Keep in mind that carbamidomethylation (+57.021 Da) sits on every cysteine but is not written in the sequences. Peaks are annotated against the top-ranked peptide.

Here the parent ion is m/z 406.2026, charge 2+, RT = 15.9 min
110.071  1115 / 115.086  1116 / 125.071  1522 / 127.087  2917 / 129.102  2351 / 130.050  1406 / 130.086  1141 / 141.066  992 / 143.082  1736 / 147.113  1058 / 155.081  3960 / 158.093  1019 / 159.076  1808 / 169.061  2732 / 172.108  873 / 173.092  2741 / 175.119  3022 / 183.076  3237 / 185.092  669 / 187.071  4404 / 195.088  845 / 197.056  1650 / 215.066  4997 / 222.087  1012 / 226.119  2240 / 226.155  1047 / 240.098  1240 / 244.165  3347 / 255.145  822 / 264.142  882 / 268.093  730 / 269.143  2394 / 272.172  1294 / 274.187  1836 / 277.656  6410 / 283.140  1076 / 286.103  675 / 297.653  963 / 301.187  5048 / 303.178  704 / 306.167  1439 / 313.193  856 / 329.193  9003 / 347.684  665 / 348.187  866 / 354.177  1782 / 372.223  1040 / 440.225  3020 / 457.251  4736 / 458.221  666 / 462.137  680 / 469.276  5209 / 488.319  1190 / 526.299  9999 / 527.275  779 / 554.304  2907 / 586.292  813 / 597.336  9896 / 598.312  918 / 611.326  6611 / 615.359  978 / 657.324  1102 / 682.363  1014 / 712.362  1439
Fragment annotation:
129.102  y1-H2O
130.086  y1-NH3
147.113  y1
187.071  a2
197.056  b2-H2O
215.066  b2
226.119  int(AGP)
226.155  y2-H2O
244.165  y2
268.093  b3-H2O
283.140  int(GPAG)
286.103  b3
301.187  y3
372.223  y4
469.276  y5
526.299  y6
597.336  y7
712.362  y8
Sequence: (ac)-GDAGPAGPK (prob. 0.99)
Modifications: acetylation on the N-terminus | Molecular formula: C34H54N10O13 | Theoretical neutral mass: 810.3872 Da | Measured neutral mass: 810.391 Da | Residues the ladder does not order: none

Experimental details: Origin (species): Homo sapiens. The sample: clinical group: histologically normal; time: adult; material: rectum; extract: SDS-PAGE gel protein fractionation; method: gel fractionation, LTQ Orbitrap Elite; fraction: 03. The digesting enzyme was trypsin. Fragmentation type: HCD.